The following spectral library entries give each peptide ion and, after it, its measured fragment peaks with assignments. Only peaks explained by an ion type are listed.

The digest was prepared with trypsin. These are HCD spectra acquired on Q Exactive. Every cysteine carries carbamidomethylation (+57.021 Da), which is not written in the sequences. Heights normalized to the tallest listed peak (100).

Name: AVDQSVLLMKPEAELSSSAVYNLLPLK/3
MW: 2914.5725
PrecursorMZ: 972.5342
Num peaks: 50
129.102 45 y1-H2O
130.086 11 y1-NH3
136.076 12 imm Y
143.118 34 a2
147.113 30 y1
171.113 23 b2
183.149 25 internal LP-CO
187.108 5 internal SV
199.181 4 internal LL-CO
201.087 5 internal EA
211.144 19 internal LP
213.160 5 internal VL
226.155 6 internal KP
227.103 10 internal PE
227.176 11 internal LL
244.093 23 internal DQ
258.145 5 a3
260.143 14 internal MK
260.197 14 y2
278.114 15 internal YN
286.140 11 b3
298.140 15 internal PEA
300.192 10 internal SVL
313.114 18 internal DQS-H2O
315.167 5 internal QSV
326.244 5 internal VLL
331.125 8 internal DQS
343.161 6 internal VDQ
357.250 100 y3
377.183 8 internal VYN
391.198 12 internal YNL
414.198 7 b4
427.183 17 internal PEAE
430.194 5 internal VDQS
470.336 23 y4
483.218 9 b5-H2O
490.270 5 internal VYNL
501.230 10 b5
540.267 9 internal PEAEL
582.288 7 b6-H2O
600.300 6 b6
697.464 6 y6
713.384 4 b7
826.469 4 b8
860.526 12 y7
959.594 7 y8
1030.634 5 y9
1117.668 4 y10
1204.697 5 y11
1291.728 7 y12
Est. probability: 0.99

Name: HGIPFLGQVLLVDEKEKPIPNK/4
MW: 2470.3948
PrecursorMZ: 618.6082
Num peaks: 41
120.081 52 imm F
129.102 69 y1-H2O
130.087 16 y1-NH3
147.113 22 y1
185.165 27 internal VL-CO
186.088 39 internal GQ
195.088 35 b2
199.181 25 internal LL-CO
200.140 7 internal QV-CO
212.103 25 internal PN
213.160 26 internal VL
227.176 21 internal LL
228.134 7 internal QV
261.156 19 y2
285.156 16 internal GQV
290.162 22 b3-H2O
308.172 67 b3
326.244 8 internal VLL
333.193 11 b6++
340.199 10 y3-H2O
341.183 15 y3-NH3
358.209 100 y3
361.703 8 b7++
405.224 15 b4
502.215 8 internal DEKE
524.299 17 a5
541.817 8 y9++
552.294 94 b5
568.345 21 y5
599.328 12 y10++
648.863 14 y11++
665.378 24 b6
705.402 12 y12++
722.401 11 b7
761.945 8 y13++
825.491 7 y7
850.457 30 b8
949.526 8 b9
953.580 10 y8
1197.646 17 y10
1296.719 9 y11
Est. probability: 0.99

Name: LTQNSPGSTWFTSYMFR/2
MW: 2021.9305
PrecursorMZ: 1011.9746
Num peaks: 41
120.081 10 imm F
136.076 7 imm Y
155.082 7 internal PG
158.093 4 y1-NH3
159.092 7 imm W
175.119 23 y1
187.144 9 a2
197.129 18 b2-H2O
202.083 10 internal NS
212.103 8 internal TQ-H2O
215.140 9 b2
224.103 6 internal SPG-H2O
230.114 18 internal TQ
242.113 6 internal SPG
243.109 17 internal QN
305.160 6 y2-NH3
312.130 12 internal QNS-H2O
322.188 9 y2
325.189 13 b3-H2O
330.141 10 internal QNS
343.162 4 internal PGST
344.157 6 internal TQN
431.190 5 internal TQNS
436.202 4 y3-NH3
453.228 11 y3
529.244 4 internal PGSTW
544.273 4 b5
616.291 10 y4
703.324 17 y5
740.339 4 y12++
804.371 25 y6
951.440 30 y7
1137.520 27 y8
1238.569 20 y9
1325.603 13 y10
1382.622 18 y11
1461.664 7 y12-H2O
1479.675 100 y12
1566.706 19 y13
1663.726 6 y14-NH3
1680.752 17 y14
Est. probability: 0.99